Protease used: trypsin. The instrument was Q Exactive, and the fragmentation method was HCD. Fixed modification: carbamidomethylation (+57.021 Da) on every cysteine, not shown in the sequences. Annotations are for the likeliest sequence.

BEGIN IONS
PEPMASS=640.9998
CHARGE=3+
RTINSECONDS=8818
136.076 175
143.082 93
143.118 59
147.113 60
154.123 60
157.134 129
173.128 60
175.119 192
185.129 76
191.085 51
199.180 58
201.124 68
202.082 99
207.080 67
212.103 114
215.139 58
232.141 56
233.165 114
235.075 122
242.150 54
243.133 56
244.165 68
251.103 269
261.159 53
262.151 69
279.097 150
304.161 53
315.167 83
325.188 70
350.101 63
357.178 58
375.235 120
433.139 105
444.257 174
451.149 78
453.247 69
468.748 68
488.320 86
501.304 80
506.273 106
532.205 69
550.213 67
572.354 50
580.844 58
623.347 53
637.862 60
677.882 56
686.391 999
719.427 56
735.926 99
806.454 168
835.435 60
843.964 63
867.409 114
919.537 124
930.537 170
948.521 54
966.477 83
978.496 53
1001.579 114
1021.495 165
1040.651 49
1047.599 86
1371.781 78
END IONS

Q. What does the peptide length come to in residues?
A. Peptide length = 17 residues.

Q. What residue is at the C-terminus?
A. R, that is, arginine.

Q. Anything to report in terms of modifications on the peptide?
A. Yes. Mods: oxidation on M1.

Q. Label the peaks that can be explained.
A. 686.391 [y12++]; 175.119 [y1+]; 444.257 [y4+]; 806.454 [y7+]; 919.537 [y8+]; 235.075 [b2+]; 212.103 [internal PN]; 433.139 [b4-H2O+]; 735.926 [y13++]; 1047.599 [y9+]; 1371.781 [y12+]; 451.149 [b4+]; 325.188 [internal PNL]; 532.205 [b5-H2O+]; 453.247 [internal PNLQ]; 201.124 [internal TV]; 207.080 [a2+]; 550.213 [b5+]; 350.101 [b3+]; 843.964 [y15++]; 637.862 [y11++]; 173.128 [internal TV-CO]; 580.844 [y10++]; 677.882 [y12-NH3++]; 719.427 [y6+]; 242.150 [internal LQ]; 572.354 [y5+]

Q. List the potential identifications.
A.
1. M(ox)SDTVPNLQLSFKPATR [confident, 99%]

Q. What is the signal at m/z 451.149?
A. For m/z 451.149, the assignment is b4+: the first 4 residues (MSDT), charge 1+.

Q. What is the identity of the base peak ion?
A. mz=686.391; ion=y12++; description=the last 12 residues (PNLQLSFKPATR), charge 2+